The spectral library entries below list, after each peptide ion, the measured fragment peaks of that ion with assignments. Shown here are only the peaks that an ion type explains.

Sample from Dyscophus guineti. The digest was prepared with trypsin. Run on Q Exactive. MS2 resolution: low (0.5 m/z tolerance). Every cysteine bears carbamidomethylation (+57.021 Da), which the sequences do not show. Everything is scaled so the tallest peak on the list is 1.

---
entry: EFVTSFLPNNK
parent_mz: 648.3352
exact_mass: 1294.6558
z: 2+
mz: [376.1,459.2,472.2,473.1,585.2,586.3,732.3,806.3,807.4,819.3,820.3,824.4,920.3]
rel: [0.072,0.096,1.000,0.228,0.246,0.117,0.272,0.427,0.282,0.204,0.071,0.379,0.324]
assignment: ["b3","b4-H2O","y4","y4 isotope","y5","y5 isotope","y6","b7-H2O","b7-H2O isotope","y7","y7 isotope","b7","y8"]
ID confidence: 0.99

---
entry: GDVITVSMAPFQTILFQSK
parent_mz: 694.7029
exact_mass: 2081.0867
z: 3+
mz: [385.0,486.1,509.1,585.1,586.2,604.9,622.4,640.2,674.3,731.2,735.4,749.3,785.4,798.9,803.4,840.5,849.9,856.2,905.8]
rel: [0.243,0.190,0.439,0.471,0.188,0.656,0.417,1.000,0.210,0.258,0.356,0.860,0.204,0.656,0.199,0.183,0.735,0.241,0.504]
assignment: ["b4","b5 or b10^2+","y4","b6","b6 isotope","y10^2+","y5","y11^2+","b13^2+","b14^2+","y6","y13^2+","b8-H2O","y14^2+","b8","y15-H2O^2+","y15^2+","b9-H2O","y16^2+"]
ID confidence: 0.99